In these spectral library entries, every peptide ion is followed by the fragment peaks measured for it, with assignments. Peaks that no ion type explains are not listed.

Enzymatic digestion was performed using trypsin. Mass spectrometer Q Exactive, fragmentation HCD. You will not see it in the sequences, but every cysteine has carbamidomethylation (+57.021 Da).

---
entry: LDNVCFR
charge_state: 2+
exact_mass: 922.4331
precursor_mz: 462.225
Mz: [72.082, 86.097, 87.056, 88.040, 112.087, 120.081, 175.119, 186.124, 201.124, 214.119, 229.117, 315.167, 322.188, 343.161, 465.192, 482.219, 581.285, 678.304, 695.329, 793.325, 810.356]
y: [7, 100, 8, 3, 1, 12, 10, 19, 17, 3, 14, 1, 6, 8, 3, 22, 9, 3, 31, 5, 23]
annotation: ["imm(V)", "imm(L/I)", "imm(N)", "imm(D)", "imm(R-17)", "imm(F)", "y1", "NV-28 internal", "a2", "NV internal", "b2", "a3", "y2", "b3", "y3-17", "y3", "y4", "y5-17", "y5", "y6-17", "y6"]
How sure: confident, 99%

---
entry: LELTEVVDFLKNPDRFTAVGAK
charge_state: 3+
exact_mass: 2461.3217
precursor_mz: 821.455
Mz: [200.139, 215.139, 228.135, 243.134, 275.171, 356.219, 439.259, 568.299, 586.313, 652.364, 703.046, 708.901, 740.739, 782.437, 815.447, 839.949, 849.493, 889.485, 939.018, 994.537, 1003.541, 1054.065, 1061.577, 1101.604, 1110.605, 1175.128, 1175.623]
y: [17, 65, 12, 100, 12, 14, 7, 7, 7, 7, 13, 6, 31, 24, 9, 31, 7, 54, 47, 7, 51, 73, 10, 8, 59, 11, 23]
annotation: ["y2-18", "a2", "AVG internal", "b2", "y3", "b3", "b4-18", "b5-18", "b5", "y12^2", "y19^3", "y13^2", "y20^3", "y14^2", "parent-18^3", "y15^2", "y8", "y16^2", "y17^2", "y18-18^2", "y18^2", "y19^2", "y10", "y20-18^2", "y20^2", "y21^2", "y11"]
How sure: probable, 90%

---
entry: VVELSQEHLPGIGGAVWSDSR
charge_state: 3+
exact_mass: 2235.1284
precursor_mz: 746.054
Mz: [171.149, 175.119, 199.144, 201.123, 228.134, 262.151, 328.187, 464.209, 601.304, 650.289, 749.358, 820.394, 846.407, 877.413, 898.442, 934.436, 954.982, 1010.501, 1019.506, 1035.548, 1189.618, 1201.597]
y: [96, 30, 67, 17, 17, 46, 33, 22, 19, 67, 30, 19, 15, 28, 24, 88, 24, 18, 62, 27, 14, 100]
annotation: ["a2", "y1", "b2", "LS internal", "GIG internal", "y2", "b3", "y4", "y12^2", "y5", "y6", "y7", "y16-17^2", "y8", "y17^2", "y9", "y18^2", "y19-18^2", "y19^2", "b9", "b11", "y12"]
How sure: confident, 99%